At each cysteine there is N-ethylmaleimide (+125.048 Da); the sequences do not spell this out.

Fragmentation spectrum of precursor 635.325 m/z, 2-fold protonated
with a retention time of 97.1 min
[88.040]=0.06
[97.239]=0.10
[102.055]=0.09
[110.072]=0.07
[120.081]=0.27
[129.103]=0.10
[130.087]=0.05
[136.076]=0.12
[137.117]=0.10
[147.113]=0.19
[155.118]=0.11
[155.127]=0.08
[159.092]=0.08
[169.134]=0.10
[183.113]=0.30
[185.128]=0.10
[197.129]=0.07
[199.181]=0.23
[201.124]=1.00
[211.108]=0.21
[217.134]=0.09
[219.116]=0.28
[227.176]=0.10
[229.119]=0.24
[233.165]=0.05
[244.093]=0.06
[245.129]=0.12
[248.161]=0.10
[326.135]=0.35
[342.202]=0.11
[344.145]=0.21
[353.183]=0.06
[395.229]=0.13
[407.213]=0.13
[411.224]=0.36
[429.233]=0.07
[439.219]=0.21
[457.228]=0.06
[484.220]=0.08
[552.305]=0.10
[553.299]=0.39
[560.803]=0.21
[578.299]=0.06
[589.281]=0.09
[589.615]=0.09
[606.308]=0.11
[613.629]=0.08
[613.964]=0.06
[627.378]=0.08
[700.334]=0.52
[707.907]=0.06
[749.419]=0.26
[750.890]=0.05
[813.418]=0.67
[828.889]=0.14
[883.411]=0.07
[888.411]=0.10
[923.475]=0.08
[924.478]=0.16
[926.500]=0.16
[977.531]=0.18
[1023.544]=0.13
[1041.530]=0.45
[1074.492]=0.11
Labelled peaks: 147.113 -> y1, 248.161 -> y2, 395.229 -> y3, 553.299 -> y5, 700.334 -> y6, 813.418 -> y7, 407.213 -> y7²⁺, 926.500 -> y8, 1041.530 -> y9, 229.119 -> b2, 344.145 -> b3, 457.228 -> b4, 129.103 -> y1-H2O, 130.087 -> y1-NH3, 749.419 -> y7-CH4SO, 977.531 -> y9-CH4SO, 211.108 -> b2-H2O, 326.135 -> b3-H2O, 439.219 -> b4-H2O, 552.305 -> b5-H2O, 102.055 -> a1, 201.124 -> a2, 429.233 -> a4, 199.181 -> int(IL-CO), 227.176 -> int(IL), 342.202 -> int(DIL), 88.040 -> imm(D), 120.081 -> imm(F)
Best candidate: EVDILM[Oxidation]GTFTK (confident, 99%)
PTMs: oxidation on M6; Formula: C56H92N12O19S; Monoisotopic mass: 1268.6322 Da; Backbone bonds with an ion: 8 of 10; Neutral mass: 1268.635 Da; Order taken from the database: E1-V2, G7-T8

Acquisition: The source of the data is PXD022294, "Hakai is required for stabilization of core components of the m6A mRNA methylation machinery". Sample origin: Drosophila melanogaster. Sample conditions: strain: S2R+; material: cells; silac mix: Hakai knockdown (heavy) vs lacZ control knockdown (light), forward. Protease used: trypsin. The instrument was Q Exactive Plus, and the fragmentation method was HCD.